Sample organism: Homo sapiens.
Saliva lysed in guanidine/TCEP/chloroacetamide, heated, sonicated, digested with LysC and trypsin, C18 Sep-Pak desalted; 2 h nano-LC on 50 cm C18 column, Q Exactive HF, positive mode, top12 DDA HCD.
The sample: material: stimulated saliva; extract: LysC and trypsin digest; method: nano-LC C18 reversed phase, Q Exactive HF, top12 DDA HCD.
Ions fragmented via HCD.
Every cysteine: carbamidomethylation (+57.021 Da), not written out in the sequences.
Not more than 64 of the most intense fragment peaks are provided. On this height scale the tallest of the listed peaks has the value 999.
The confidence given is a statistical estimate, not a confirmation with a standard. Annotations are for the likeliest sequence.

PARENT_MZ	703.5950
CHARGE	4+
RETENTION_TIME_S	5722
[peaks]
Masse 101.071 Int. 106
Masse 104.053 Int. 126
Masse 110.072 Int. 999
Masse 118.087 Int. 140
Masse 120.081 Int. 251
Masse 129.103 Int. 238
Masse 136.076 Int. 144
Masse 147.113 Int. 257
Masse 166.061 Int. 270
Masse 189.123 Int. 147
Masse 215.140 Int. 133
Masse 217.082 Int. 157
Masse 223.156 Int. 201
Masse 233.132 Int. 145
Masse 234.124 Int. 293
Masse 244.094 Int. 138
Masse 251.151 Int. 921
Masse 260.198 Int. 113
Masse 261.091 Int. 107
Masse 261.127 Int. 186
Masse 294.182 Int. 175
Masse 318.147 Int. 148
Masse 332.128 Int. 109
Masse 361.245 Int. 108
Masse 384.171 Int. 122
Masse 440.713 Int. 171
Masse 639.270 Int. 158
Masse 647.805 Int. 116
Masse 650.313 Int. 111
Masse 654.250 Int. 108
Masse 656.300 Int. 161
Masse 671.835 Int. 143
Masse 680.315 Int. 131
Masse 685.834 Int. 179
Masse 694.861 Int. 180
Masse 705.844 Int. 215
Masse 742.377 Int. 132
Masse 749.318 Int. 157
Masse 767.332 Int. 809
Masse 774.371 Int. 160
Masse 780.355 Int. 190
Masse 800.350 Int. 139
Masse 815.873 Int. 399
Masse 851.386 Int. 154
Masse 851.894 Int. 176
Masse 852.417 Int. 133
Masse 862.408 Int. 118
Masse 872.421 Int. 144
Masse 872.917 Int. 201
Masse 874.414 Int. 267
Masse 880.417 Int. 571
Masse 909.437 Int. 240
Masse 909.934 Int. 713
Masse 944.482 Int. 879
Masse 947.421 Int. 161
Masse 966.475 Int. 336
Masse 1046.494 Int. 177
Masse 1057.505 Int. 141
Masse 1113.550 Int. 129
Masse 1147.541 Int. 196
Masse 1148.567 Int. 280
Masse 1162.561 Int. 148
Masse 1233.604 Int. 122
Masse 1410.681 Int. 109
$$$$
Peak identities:
101.071: imm Q
104.053: imm M
110.072: imm H
118.087: y1
189.123: y2
217.082: internal-SE
223.156: a2
244.094: internal-DQ
251.151: b2
261.091: internal-ME
332.128: internal-MEA
384.171: b7^2
440.713: b8^2
639.270: b6
705.844: y13^2
749.318: b7-H2O
767.332: b7
774.371: y14^2
852.417: a8
862.408: b8-H2O
874.414: y16^2
880.417: b8
909.934: y17^2
966.475: y18^2
1113.550: b21^2
1410.681: y13
Proposed peptide: LHSEGDQLLAAEHPGRNSIEAHMEAV, 0.90
PTMs: none; Formula: C118H187N37O41S; Theoretical neutral mass: 2810.3406 Da; Bond coverage: 11 of 25; From protein: Periplakin (PPL, O60437); Species: Homo sapiens; Observed mass: 2810.351 Da